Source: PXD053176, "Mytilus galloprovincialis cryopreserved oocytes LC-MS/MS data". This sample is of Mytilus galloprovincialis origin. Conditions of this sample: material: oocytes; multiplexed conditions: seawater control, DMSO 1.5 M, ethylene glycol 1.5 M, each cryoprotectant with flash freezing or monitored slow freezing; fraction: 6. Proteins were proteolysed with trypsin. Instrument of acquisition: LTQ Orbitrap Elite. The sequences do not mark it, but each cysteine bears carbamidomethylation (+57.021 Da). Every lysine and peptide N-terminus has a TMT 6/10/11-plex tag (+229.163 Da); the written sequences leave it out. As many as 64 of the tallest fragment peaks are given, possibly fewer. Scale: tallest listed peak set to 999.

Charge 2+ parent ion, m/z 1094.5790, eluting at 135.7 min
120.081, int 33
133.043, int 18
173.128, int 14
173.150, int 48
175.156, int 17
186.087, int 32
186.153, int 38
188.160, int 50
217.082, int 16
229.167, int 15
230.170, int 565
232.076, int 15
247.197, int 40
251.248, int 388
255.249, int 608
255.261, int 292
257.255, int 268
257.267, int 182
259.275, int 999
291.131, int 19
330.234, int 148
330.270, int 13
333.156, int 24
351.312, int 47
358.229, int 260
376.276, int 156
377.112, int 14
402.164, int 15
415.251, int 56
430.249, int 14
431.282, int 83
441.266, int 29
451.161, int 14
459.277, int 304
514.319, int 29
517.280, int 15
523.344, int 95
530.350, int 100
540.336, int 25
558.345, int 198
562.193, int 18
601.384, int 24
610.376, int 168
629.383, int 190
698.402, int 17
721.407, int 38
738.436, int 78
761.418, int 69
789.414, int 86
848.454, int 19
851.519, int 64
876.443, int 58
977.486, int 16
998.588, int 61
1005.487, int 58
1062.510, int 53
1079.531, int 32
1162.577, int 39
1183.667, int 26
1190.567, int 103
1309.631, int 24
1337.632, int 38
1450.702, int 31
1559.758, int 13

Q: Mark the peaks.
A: 376.28: y1 | 523.34: y2 | 610.38: y3 | 738.44: y4 | 851.52: y5 | 998.59: y6 | 1183.67: y8 | 358.23: b1 | 459.28: b2 | 558.35: b3 | 629.38: b4 | 789.41: b5 | 876.44: b6 | 1005.49: b7 | 1062.51: b8 | 1190.57: b9 | 1337.63: b10 | 721.41: y4-NH3 | 441.27: b2-H2O | 540.34: b3-H2O | 330.23: a1 | 431.28: a2 | 530.35: a3 | 601.38: a4 | 761.42: a5 | 848.45: a6 | 977.49: a7 | 1162.58: a9 | 333.16: GQF internal | 377.11: CSE internal | 402.16: SEGQ internal | 517.28: QFLQ internal | 120.08: Imm-F | 133.04: Imm-C(cam) | 230.17: intact tag

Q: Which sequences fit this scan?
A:
1. QTVACSEGQFLQSFK, confident